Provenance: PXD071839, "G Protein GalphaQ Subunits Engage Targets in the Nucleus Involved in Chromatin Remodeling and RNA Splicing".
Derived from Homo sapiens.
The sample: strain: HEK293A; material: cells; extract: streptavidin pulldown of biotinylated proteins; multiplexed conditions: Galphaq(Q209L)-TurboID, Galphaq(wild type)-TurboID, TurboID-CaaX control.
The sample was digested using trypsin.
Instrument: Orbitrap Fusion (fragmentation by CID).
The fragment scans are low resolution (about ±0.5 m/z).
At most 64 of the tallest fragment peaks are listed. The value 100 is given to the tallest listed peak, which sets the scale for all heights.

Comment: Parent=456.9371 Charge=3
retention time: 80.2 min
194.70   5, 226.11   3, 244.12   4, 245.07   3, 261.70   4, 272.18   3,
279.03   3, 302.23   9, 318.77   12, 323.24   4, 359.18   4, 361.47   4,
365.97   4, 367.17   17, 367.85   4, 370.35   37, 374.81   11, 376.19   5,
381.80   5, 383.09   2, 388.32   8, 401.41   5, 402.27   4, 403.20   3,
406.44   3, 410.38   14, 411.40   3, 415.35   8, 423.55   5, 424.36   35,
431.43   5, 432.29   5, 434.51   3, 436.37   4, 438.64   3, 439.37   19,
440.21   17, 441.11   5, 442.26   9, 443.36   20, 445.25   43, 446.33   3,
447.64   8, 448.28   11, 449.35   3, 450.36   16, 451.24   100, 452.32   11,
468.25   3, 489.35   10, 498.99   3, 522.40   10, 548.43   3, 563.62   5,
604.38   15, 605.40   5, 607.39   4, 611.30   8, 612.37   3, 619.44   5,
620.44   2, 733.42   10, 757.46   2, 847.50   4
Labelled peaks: 522.40 y2; 318.77 y3 2+; 376.19 b1; 489.35 b2; 604.38 b3; 733.42 b4; 367.17 b4 2+; 847.50 b5; 424.36 b5 2+; 605.40 b3 iso1
Best candidate: [TMTpro]-ALDENAK[TMTpro]
Match probability: 98%
Modifications: a TMTpro tag on the N-terminus and a TMTpro tag on K7
Elemental formula: C47[13C]14H103N11[15N]4O19
Precursor error: -0.8 ppm
Share of listed intensity explained: 20%
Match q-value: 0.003
From protein: Shootin-1 (SHTN1, A0MZ66)
Residues: 265-271
Species: Homo sapiens
Observed mass: 1367.789 Da
Residues the ladder does not order: A6-K7